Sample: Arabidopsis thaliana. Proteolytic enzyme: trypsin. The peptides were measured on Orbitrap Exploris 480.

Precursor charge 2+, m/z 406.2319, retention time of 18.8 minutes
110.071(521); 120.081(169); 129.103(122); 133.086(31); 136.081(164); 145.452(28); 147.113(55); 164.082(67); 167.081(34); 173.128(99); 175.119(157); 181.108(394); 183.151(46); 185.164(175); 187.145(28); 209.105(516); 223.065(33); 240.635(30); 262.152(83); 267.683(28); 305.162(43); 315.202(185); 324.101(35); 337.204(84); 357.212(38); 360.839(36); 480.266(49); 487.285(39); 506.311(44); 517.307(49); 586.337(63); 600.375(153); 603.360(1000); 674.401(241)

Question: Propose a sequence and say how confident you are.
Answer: HAPALFR, fairly confident

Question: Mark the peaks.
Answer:
110.071	immonium H
120.081	immonium F
175.119	y1
181.108	a2
209.105	b2
305.162	y2-NH3
506.311	y4
586.337	y5-NH3
603.360	y5
674.401	y6